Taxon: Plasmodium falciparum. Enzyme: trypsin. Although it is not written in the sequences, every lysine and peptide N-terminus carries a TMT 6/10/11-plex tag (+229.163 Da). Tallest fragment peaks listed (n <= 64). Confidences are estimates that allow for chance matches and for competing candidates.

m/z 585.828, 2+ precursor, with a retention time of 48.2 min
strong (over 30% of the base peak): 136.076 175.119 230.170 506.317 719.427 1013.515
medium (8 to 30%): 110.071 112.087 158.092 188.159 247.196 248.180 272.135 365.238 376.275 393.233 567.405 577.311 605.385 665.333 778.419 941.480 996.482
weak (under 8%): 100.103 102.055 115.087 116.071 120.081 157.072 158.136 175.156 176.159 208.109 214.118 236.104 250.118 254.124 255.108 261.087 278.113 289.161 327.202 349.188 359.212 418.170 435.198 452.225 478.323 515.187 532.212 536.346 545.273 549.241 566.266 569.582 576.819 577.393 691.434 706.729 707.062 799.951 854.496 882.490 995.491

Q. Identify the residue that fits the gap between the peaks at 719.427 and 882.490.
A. The gap equals 163.063 and corresponds to tyrosine (Y), which has a residue mass of 163.063.

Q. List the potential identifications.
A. YLVNYNR
Confidence in the match: near certain

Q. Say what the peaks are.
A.
immonium R-NH3 112.09
immonium Y 136.08
y1-NH3 158.09
y1 175.12
internal-VN 214.12
cleaved tag 230.17
internal-NY-CO 250.12
y2-NH3 272.14
internal-NY 278.11
y2 289.16
internal-LVN 327.20
a1 365.24
b1 393.23
y3-NH3 435.20
y3 452.23
a2 478.32
b2 506.32
y4-NH3 549.24
y4 566.27
p-H2O++ 576.82
p-NH3++ 577.31
a3 577.39
b3 605.39
y5 665.33
a4 691.43
b4 719.43
y6 778.42
a5 854.50
b5 882.49